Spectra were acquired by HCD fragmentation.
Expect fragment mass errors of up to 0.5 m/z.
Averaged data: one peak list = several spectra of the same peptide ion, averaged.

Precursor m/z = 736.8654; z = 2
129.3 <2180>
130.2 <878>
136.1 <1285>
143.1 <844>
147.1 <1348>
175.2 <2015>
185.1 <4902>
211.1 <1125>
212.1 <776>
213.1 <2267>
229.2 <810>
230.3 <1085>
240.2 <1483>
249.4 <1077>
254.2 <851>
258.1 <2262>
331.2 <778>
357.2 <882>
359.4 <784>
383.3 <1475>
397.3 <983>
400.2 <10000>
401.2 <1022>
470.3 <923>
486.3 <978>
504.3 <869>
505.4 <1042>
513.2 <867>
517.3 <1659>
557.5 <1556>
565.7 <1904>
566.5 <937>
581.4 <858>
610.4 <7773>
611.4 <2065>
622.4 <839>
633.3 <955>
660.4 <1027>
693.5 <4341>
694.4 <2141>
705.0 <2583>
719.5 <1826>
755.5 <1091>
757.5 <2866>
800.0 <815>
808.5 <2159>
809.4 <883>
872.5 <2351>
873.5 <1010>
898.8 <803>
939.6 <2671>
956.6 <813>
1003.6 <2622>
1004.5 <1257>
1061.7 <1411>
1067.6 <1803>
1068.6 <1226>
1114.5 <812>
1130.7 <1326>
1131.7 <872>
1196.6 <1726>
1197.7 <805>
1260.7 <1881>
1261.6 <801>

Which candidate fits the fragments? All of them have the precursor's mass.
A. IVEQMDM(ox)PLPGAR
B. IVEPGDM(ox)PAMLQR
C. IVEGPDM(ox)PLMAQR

Answer: A, IVEQMDM(ox)PLPGAR. The matched b and y ions number 12 for A, 7 for B and 7 for C.

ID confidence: very strong, 99%
Marked peaks: 175.2 y1, 185.1 a2, 213.1 b2, 229.2 y2-NH3, 400.2 y4, 401.2 y4 iso1, 470.3 b4, 610.4 y6, 611.4 y6 iso1, 757.5 y7, 872.5 y8, 873.5 y8 iso1, 1003.6 y9, 1004.5 y9 iso1, 1114.5 y10-NH3, 1260.7 y11, 1261.6 y11 iso1